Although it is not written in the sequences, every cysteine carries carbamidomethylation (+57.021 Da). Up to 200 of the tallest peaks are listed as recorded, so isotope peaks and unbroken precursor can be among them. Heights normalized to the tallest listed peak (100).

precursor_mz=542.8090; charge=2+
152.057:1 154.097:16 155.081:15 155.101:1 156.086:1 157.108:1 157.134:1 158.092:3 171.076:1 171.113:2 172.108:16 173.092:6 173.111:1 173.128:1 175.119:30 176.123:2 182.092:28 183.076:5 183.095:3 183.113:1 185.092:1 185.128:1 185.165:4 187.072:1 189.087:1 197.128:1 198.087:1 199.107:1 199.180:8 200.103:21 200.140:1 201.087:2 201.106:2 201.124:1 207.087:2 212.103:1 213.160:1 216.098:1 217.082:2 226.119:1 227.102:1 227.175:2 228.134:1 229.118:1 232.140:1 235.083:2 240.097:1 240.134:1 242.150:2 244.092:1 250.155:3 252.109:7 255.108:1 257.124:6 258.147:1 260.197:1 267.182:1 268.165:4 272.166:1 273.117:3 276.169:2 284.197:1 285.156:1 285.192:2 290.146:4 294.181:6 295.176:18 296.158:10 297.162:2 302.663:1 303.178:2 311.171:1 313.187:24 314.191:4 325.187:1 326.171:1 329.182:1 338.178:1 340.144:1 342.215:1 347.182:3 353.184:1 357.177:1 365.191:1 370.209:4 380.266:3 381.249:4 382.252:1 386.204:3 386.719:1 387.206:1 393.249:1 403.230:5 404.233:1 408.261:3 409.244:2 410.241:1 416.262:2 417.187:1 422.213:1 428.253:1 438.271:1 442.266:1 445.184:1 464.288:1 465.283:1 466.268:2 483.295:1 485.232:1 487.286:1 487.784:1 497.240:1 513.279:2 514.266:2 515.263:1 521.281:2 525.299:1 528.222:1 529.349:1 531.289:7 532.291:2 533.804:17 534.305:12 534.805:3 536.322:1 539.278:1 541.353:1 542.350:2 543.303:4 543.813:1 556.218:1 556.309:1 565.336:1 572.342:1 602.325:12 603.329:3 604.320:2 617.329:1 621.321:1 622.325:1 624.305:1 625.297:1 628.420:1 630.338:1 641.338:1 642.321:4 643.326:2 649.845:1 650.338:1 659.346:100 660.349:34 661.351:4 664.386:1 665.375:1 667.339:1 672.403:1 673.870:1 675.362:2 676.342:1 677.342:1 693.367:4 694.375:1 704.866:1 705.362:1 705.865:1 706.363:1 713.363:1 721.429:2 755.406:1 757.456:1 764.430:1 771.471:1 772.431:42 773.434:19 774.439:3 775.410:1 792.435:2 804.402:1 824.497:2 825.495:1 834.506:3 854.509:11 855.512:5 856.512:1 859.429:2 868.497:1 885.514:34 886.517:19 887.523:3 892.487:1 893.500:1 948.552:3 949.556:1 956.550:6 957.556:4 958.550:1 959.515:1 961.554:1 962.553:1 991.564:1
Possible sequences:
1. QALIGAQLDR (0.99)
Modified residues: none; Molecular formula: C46H81N15O15; Precursor mass error: -0.2 ppm; Explained intensity: 72%; Bond coverage: 9 of 9; Source protein: Aminopeptidase N (pepN, Q5LPK7); Residues: 820-829; Species: Ruegeria pomeroyi; Measured neutral mass: 1083.603 Da
Peak labels: [(157.108, "y1-H2O"), (157.134, "internal AL-CO"), (158.092, "y1-NH3"), (171.113, "internal IG"), (172.108, "a2"), (173.111, "a2+i"), (175.119, "y1"), (176.123, "y1+i"), (182.092, "b2-H2O"), (183.076, "b2-NH3"), (183.095, "b2-H2O+i"), (185.128, "internal AL"), (199.180, "internal LI-CO"), (200.103, "b2"), (201.106, "b2+i"), (201.124, "internal LD-CO"), (227.175, "internal LI"), (229.118, "internal LD"), (242.150, "internal QL"), (257.124, "internal GAQ"), (273.117, "y2-NH3"), (284.197, "internal LIG"), (285.192, "a3"), (290.146, "y2"), (295.176, "b3-H2O"), (296.158, "b3-NH3"), (297.162, "b3-NH3+i"), (313.187, "b3"), (314.191, "b3+i"), (357.177, "internal QLD"), (370.209, "internal IGAQ"), (386.204, "y3-NH3"), (386.719, "y7(2+)"), (387.206, "y3-NH3+i"), (403.230, "y3"), (404.233, "y3+i"), (408.261, "b4-H2O"), (409.244, "b4-NH3"), (465.283, "b5-H2O"), (466.268, "b5-NH3"), (483.295, "b5"), (513.279, "y4-H2O"), (514.266, "y4-NH3"), (531.289, "y4"), (532.291, "y4+i"), (533.804, "p-H2O(2+)"), (534.305, "p-H2O(2+)+i"), (534.805, "p-H2O(2+)+2i"), (536.322, "b6-H2O"), (602.325, "y5"), (603.329, "y5+i"), (641.338, "y6-H2O"), (642.321, "y6-NH3"), (643.326, "y6-NH3+i"), (659.346, "y6"), (660.349, "y6+i"), (661.351, "y6+2i"), (755.406, "y7-NH3"), (772.431, "y7"), (773.434, "y7+i"), (774.439, "y7+2i"), (885.514, "y8"), (886.517, "y8+i"), (887.523, "y8+2i"), (892.487, "b9-H2O"), (956.550, "y9"), (957.556, "y9+i")]
Likely interfering peptide: HNLGVTAVFK, 2+, precursor 543.31. Ions: b2 252.109, y2 294.181, b3 365.191, y3 393.249, b4 422.213, y4 464.288, b5 521.281, y5 565.336, b7 693.367, y7 721.429, b8 792.435, y8 834.506, y9 948.552

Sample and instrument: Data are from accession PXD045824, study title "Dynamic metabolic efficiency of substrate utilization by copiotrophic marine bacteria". The study's record names Alteromonas macleodii and Ruegeria pomeroyi DSS-3. Experimental condition: strain: DSS-3; material: cells; medium: glucose + acetate. Proteolysis was carried out with trypsin. Spectra from Orbitrap Fusion.